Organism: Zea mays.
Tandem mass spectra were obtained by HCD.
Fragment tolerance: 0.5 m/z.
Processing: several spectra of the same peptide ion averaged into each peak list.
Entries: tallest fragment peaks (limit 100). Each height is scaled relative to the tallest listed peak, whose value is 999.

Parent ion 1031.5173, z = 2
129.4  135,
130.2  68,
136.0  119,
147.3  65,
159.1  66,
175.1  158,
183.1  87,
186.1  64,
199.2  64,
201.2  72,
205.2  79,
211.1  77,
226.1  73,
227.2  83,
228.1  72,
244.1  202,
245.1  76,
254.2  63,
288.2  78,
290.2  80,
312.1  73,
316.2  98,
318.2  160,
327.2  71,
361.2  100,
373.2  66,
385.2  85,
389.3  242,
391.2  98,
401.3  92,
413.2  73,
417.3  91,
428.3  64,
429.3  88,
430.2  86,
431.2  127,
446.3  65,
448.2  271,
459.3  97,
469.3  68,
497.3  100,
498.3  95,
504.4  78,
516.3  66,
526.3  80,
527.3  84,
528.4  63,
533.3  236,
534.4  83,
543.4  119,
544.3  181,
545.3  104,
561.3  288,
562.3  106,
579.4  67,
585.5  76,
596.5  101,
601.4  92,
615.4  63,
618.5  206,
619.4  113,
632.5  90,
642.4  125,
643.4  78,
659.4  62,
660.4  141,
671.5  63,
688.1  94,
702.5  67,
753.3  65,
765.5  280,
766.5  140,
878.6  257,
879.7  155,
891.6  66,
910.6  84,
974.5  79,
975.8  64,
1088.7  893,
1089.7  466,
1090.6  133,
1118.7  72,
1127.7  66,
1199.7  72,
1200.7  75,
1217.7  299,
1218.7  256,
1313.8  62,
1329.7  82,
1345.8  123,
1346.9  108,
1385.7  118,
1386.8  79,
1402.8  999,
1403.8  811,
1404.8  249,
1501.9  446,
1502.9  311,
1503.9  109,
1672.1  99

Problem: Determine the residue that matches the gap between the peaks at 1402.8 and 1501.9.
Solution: It works out to 99.1, which fits valine (V) (residue mass 99.1).

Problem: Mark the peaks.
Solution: y12 1402.8 | y9 1088.7 | y12 13C 1403.8 | y9 13C 1089.7 | y13 1501.9 | y13 13C 1502.9 | y10 1217.7 | b5 561.3 | y6 765.5 | b4 448.2 | y7 878.6 | y10 13C 1218.7 | y3 389.3 | a5 533.3 | y5 618.5 | b2 244.1 | b5-17 544.3 | y1 175.1 | y7 13C 879.7 | b6 660.4 | y6 13C 766.5 | b4-17 431.2 | b6-18 642.4 | y11 1345.8 | b5-18 543.4 | y11 13C 1346.9 | b5 13C 562.3 | y15 1672.1 | b3 391.2 | b2-17 227.2 | b9 974.5 | y4 504.4 | y2 288.2 | y10-17 1200.7 | b2-18 226.1 | y10-18 1199.7 | b3-18 373.2

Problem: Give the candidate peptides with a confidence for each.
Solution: DQM[Oxidation]GLVGQEPILFNDTIR
Conf.: 0.99
Runners-up: n/a

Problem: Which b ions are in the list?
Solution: b2, b3, b4, b5, b6 and b9.

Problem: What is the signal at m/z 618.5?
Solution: m/z 618.5 is assigned as y5, that is, the last 5 residues (NDTIR), charge 1+.

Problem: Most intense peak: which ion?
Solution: The peak at m/z 1402.8 belongs to y12, i.e. the last 12 residues (GQEPILFNDTIR), charge 1+.